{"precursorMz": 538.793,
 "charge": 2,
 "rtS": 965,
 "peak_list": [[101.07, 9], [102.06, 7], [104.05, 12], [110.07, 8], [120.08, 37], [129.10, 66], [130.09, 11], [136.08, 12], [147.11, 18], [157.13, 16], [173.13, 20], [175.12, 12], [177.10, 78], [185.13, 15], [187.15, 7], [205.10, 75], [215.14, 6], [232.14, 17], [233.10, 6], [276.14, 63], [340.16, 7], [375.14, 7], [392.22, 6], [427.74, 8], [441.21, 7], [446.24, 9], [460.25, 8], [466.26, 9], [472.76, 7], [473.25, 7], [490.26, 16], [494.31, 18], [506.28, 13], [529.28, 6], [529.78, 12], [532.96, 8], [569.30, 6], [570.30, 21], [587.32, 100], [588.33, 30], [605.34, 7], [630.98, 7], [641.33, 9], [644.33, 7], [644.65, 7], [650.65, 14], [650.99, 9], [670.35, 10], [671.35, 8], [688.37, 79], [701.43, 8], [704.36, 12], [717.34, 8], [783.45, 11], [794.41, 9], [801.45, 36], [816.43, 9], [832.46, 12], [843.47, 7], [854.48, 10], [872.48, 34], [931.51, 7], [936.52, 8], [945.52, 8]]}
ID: GFALTPNQTK
Chance of being right: 99%
Modifications: none; Elemental formula: C48H77N13O15; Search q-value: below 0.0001; From protein: Urocanate hydratase (hutU, A0A8S0W209); Location: 39-48; Protein's organism: Acididesulfobacillus acetoxydans; Residues the ladder does not order: G1-F2, N7-T9
Labelled peaks: 101.07 [imm(Q)], 120.08 [imm(F)], 129.10 [y1-18], 130.09 [y1-17], 147.11 [y1], 157.13 [internal AL-28], 177.10 [a2], 185.13 [internal AL], 187.15 [internal LT-28], 205.10 [b2], 215.14 [internal LT], 276.14 [b3], 340.16 [internal PNQ], 392.22 [y7-18^2+], 427.74 [y8-18^2+], 441.21 [internal TPNQ], 490.26 [b5], 529.78 [precursor-18^2+], 569.30 [b6-18], 587.32 [b6], 670.35 [y6-18], 671.35 [y6-17], 688.37 [y6], 783.45 [y7-18], 801.45 [y7], 854.48 [y8-18], 872.48 [y8]

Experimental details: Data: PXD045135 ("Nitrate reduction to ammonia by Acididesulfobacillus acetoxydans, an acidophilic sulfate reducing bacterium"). Sample origin: Acididesulfobacillus acetoxydans. Recorded for this sample: strain: DSM 29876; material: cells; medium: anoxic basal medium with glycerol and yeast extract; time: mid-exponential phase; treatment: sulfate as electron acceptor (20 mM sulfate). Digestion: trypsin. MS2 spectra: HCD, acquired on Orbitrap Exploris 480.